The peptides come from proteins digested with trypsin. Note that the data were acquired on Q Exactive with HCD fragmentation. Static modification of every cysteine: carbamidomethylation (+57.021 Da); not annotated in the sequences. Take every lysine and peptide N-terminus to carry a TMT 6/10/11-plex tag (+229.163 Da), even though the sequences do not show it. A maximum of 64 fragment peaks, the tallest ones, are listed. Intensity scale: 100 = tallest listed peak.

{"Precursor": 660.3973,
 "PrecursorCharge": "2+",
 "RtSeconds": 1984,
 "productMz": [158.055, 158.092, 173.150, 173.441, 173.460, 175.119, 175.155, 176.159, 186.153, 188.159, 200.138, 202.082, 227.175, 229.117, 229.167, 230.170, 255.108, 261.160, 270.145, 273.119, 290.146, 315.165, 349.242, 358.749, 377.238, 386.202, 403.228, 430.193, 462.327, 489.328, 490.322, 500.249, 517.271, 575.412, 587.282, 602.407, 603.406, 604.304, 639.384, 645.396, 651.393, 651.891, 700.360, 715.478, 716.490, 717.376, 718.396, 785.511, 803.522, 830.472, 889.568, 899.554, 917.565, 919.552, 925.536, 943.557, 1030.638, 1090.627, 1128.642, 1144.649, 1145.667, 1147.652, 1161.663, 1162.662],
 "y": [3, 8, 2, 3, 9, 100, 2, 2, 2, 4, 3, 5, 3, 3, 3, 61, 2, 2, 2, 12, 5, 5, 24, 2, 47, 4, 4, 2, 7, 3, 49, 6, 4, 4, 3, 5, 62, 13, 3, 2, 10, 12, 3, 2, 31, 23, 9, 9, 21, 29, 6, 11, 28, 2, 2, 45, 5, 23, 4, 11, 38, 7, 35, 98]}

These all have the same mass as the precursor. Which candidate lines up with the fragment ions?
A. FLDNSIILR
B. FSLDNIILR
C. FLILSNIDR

Which one? C, FLILSNIDR. b and y ions that find a matching peak: 6 for A, 4 for B and 14 for C.

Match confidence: very high
Fragment matches:
- y1-NH3, 158.092
- y1, 175.119
- int SN, 202.082
- int LI, 227.175
- int ID, 229.117
- cleaved tag, 230.170
- y2-NH3, 273.119
- y2, 290.146
- int LSN, 315.165
- a1, 349.242
- b1, 377.238
- y3-NH3, 386.202
- y3, 403.228
- int SNID, 430.193
- a2, 462.327
- b2, 490.322
- y4-NH3, 500.249
- y4, 517.271
- a3, 575.412
- y5-NH3, 587.282
- b3, 603.406
- y5, 604.304
- prec-H2O²⁺, 651.393
- prec-H2O²⁺ isotope, 651.891
- y6-NH3, 700.360
- b4, 716.490
- b5-H2O, 785.511
- b5, 803.522
- y7, 830.472
- a6, 889.568
- b6-H2O, 899.554
- b6, 917.565
- y8, 943.557
- b8-NH3, 1128.642
- b8, 1145.667